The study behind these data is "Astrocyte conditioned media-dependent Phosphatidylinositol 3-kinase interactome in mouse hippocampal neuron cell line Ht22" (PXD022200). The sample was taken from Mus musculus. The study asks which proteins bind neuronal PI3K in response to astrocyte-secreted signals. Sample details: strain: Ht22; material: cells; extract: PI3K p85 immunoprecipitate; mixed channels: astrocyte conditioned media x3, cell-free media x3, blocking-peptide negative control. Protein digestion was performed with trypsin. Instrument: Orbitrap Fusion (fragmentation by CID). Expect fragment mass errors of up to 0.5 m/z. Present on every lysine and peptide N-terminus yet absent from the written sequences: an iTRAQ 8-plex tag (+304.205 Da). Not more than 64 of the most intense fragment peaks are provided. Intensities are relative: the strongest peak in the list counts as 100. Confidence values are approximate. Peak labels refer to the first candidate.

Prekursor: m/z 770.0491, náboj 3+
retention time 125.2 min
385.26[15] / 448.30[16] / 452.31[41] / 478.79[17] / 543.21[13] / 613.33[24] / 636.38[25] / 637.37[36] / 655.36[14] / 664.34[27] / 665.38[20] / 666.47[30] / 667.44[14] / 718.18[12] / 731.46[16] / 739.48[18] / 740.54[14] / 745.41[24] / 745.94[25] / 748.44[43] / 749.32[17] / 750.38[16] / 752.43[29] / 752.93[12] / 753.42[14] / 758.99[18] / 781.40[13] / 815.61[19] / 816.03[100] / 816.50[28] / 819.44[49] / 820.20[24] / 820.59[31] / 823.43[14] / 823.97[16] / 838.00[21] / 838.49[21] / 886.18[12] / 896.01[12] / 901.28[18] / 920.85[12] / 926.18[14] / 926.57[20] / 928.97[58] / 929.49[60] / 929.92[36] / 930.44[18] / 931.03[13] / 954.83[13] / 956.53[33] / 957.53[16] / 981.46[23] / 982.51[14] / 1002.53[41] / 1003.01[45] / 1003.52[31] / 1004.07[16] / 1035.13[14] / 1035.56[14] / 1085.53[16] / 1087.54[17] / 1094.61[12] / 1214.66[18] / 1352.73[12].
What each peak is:
| m/z | ion |
|---|---|
| 448.30 | y4 |
| 748.44 | y6 +NW |
| 819.44 | y7 +A |
| 956.53 | y8 +H |
| 478.79 | y8++ |
| 1085.53 | y9 +E |
| 1214.66 | y10 +E |
| 928.97 | y16++ |
| 452.31 | b1 +F |
| 981.46 | b6 |
| 1094.61 | b7 +I |
| 1352.73 | b9 +EE |
| 745.41 | b10++ +H |
| 838.00 | b12++ +AN |
| 636.38 | a3 |
| 543.21 | y9++ or y14-H2O+++ |
| 664.34 | b3 or y11++ |
| 749.32 | y6 13C |
| 957.53 | y8 13C |
| 982.51 | b6 13C |
Suggested sequence: FPDMSVIEEHANWSVSR
Confidence: 0.99
PTMs: only the fixed ones; Bond coverage: 9 of 16; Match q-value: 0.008; Protein: Phosphatidylinositol 4,5-bisphosphate 3-kinase catalytic subunit alpha isoform (Pik3ca, P42337); Position in protein: 486-502